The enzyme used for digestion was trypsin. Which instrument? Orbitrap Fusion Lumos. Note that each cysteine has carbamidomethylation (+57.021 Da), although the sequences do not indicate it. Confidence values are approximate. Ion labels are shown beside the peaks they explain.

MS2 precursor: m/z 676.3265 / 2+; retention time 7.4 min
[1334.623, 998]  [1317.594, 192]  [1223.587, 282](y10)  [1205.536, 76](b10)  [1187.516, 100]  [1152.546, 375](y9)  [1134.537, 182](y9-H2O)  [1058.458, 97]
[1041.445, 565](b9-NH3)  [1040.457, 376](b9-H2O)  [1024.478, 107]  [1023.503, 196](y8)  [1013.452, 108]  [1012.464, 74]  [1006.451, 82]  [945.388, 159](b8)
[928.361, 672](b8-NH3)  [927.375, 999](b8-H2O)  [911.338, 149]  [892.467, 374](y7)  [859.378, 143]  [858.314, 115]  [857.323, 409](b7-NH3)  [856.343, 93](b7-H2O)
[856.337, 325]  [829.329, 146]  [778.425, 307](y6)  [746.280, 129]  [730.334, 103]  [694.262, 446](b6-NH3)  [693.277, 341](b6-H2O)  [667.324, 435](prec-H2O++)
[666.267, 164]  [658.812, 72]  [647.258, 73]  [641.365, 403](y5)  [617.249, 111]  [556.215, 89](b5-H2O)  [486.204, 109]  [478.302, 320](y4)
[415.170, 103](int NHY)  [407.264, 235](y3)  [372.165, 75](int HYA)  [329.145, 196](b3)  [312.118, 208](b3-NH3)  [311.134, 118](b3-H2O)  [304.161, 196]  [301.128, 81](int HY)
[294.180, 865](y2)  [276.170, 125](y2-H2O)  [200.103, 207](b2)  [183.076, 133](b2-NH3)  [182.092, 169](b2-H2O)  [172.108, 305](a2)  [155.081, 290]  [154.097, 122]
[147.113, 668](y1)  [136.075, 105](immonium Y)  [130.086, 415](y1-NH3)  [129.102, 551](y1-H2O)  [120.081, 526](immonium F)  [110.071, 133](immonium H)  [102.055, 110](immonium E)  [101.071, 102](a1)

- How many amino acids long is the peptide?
  Residue count: 11.

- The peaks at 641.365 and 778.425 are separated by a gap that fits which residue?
  For a gap of 137.060, the match is histidine (H), with residue mass 137.059.

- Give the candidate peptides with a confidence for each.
  QAEMNHYALFK
Confidence: 0.99
Not ruled out: nothing close